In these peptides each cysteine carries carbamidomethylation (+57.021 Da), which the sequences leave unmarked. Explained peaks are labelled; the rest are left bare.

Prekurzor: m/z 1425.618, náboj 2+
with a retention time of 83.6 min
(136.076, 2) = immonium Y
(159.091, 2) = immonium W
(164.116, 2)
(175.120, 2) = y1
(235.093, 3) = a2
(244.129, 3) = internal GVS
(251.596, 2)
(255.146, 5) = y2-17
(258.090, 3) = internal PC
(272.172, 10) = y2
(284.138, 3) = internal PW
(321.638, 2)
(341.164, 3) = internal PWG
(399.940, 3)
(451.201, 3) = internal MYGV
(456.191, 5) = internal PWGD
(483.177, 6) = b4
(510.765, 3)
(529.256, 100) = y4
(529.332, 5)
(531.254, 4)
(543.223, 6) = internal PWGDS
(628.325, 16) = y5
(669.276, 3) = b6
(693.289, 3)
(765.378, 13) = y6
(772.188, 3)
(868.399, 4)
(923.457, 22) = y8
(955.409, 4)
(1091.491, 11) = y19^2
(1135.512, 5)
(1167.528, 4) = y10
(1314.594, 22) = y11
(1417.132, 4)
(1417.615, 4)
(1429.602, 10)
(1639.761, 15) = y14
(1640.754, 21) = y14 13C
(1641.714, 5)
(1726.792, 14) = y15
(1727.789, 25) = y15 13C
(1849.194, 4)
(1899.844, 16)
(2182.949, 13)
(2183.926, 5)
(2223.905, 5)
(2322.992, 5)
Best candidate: MMYGVSPWGDSPIDFEDSAHVPCPR [99%]
Modified residues: only the fixed ones
Matched intensity: 74%
Protein: Acetyl-CoA carboxylase 1 (ACACA, Q13085)
Residues: 478-502
Species: Homo sapiens
Precursor neutral mass: 2849.221 Da
Order taken from the database: M1-G4, V5-S6, P7-D10, P12-D14, E16-D17, S18-A19, P22-C23

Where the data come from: Source organism: Homo sapiens. The sample: method: LC-MS/MS Q Exactive. Peptides were generated by digestion with trypsin. For these spectra the fragmentation method was HCD.